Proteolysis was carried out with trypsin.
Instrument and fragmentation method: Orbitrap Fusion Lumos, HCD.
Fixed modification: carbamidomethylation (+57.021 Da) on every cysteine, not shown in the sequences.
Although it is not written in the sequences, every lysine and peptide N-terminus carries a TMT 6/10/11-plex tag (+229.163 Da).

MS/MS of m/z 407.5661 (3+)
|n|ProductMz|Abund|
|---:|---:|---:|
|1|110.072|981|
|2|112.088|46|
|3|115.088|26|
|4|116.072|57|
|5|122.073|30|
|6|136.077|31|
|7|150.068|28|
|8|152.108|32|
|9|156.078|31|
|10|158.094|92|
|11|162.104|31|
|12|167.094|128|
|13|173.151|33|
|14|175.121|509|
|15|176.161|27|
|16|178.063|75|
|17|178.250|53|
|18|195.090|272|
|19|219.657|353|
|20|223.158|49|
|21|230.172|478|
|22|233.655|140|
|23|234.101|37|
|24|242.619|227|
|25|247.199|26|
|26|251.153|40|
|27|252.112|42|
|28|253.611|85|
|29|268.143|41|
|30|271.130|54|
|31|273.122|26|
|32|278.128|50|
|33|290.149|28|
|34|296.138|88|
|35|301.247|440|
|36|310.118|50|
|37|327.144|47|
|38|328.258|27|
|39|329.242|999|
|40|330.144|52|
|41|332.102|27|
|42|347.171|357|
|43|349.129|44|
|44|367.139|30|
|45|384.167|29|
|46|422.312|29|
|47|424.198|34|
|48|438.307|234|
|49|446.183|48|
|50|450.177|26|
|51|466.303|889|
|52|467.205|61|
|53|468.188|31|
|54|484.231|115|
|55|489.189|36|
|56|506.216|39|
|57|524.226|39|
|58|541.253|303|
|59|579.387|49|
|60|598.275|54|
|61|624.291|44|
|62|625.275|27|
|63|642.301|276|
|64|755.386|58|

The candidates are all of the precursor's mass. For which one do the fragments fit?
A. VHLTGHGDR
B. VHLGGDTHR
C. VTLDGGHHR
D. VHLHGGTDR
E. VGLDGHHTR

A, i.e. VHLTGHGDR.

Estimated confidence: 99%
Fragment assignments:
b1 329.242
immonium H 110.072
b2 466.303
y1 175.121
tag ion 230.172
a1 301.247
y3 347.171
y5 541.253
y6 642.301
internal GH 195.090
a2 438.307
y4²⁺ 242.619
b2²⁺ 233.655
internal GH-CO 167.094
y4 484.231
y1-NH3 158.094
internal TGH 296.138
y4-NH3 467.205
y7 755.386
y5²⁺ 271.130
y3-NH3 330.144
internal TGH-H2O 278.128
internal HGD 310.118
b3 579.387
internal HL-CO 223.158
immonium R-NH3 112.088
y6-H2O 624.291
internal GHG 252.112
internal HL 251.153
y5-NH3 524.226
internal GHGD 367.139
y2 290.149
y6-NH3 625.275
y2-NH3 273.122